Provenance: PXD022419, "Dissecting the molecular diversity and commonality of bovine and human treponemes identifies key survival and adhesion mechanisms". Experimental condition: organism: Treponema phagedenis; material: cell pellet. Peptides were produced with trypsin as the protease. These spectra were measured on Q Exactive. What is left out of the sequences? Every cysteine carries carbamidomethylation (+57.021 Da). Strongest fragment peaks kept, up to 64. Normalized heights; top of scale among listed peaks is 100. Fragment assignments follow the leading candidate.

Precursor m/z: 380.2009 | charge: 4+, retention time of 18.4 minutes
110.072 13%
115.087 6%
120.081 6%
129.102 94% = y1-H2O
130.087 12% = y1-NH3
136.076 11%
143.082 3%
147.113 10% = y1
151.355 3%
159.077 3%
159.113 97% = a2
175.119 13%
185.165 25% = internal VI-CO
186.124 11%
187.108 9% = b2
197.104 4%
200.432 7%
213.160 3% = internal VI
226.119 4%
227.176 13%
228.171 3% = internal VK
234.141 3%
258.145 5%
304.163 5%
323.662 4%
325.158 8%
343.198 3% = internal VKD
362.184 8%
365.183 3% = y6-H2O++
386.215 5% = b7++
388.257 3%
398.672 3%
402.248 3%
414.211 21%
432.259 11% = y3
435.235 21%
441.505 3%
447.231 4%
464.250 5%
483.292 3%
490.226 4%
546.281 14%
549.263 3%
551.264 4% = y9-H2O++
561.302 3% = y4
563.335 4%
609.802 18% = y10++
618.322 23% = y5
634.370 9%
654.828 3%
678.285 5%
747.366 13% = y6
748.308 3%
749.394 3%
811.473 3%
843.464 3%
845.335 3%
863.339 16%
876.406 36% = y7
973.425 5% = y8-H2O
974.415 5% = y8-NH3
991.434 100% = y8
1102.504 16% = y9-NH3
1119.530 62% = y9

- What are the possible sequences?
  - SVIVKDEEGEERK: secure, 98%

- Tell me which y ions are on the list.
  y1, y3, y4, y5, y6, y7, y8, y9 and y10.

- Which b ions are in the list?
  b2 and b7.